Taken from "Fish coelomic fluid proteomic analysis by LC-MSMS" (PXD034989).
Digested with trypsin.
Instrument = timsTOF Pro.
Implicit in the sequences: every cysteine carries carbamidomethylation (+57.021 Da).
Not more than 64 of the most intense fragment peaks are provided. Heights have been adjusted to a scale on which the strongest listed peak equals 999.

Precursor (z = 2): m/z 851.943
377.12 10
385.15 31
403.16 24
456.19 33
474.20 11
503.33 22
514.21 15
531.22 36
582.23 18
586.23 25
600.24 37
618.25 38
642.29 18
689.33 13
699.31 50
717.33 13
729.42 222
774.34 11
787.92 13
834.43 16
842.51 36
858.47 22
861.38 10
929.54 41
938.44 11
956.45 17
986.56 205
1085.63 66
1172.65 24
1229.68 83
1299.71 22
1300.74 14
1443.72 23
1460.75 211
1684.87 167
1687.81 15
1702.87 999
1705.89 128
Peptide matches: {"EICAGSVGSLPESIRK": "very high"}
Modifications: only the fixed ones
Chemical formula: C71H123N21O25S
Monoisotopic mass: 1701.8720 Da
Share of listed intensity explained: 82%
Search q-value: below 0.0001
From protein: Complement C3 (LOC113049641, A0A6P6K6U1)
Position in protein: 1139-1154
What each peak is:
377.12 10 unassigned
385.15 31 b3-H2O
403.16 24 b3
456.19 33 b4-H2O
474.20 11 b4
503.33 22 y4
514.21 15 unassigned
531.22 36 b5
582.23 18 unassigned
586.23 25 unassigned
600.24 37 b6-H2O
618.25 38 b6
642.29 18 unassigned
689.33 13 a7
699.31 50 b7-H2O
717.33 13 b7
729.42 222 y6
774.34 11 b8
787.92 13 unassigned
834.43 16 unassigned
842.51 36 y7
858.47 22 unassigned
861.38 10 b9
929.54 41 y8
938.44 11 unassigned
956.45 17 b10-H2O
986.56 205 y9
1085.63 66 y10
1172.65 24 y11
1229.68 83 y12
1299.71 22 unassigned
1300.74 14 unassigned
1443.72 23 y14-NH3
1460.75 211 y14
1684.87 167 unassigned
1687.81 15 unassigned
1702.87 999 precursor
1705.89 128 unassigned